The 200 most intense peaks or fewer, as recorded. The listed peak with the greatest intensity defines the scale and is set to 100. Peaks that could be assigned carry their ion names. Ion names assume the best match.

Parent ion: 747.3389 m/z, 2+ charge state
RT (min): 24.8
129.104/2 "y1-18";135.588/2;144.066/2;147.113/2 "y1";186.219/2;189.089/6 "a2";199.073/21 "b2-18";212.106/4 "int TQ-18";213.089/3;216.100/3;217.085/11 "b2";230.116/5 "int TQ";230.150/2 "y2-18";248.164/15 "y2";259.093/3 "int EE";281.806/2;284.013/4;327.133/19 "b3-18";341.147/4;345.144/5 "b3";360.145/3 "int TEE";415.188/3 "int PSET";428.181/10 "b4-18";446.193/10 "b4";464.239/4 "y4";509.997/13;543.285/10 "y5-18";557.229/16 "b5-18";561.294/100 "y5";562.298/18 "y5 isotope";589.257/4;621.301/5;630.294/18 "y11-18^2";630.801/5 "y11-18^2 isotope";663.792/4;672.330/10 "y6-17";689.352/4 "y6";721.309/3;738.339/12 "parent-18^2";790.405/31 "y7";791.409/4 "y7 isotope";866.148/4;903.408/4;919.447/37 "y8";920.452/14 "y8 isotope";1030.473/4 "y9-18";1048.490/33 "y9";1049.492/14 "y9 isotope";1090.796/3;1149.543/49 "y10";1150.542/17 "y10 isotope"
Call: DTQTEETQPSETK - firm
Molecular formula: C59H96N16O29 | Backbone bonds with an ion: 10 of 12 | Protein: Eukaryotic translation initiation factor 2 subunit 2 (EIF2S2, P20042) | Observed mass: 1492.663 Da

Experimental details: The sample was taken from Homo sapiens. Fragmentation technique: HCD.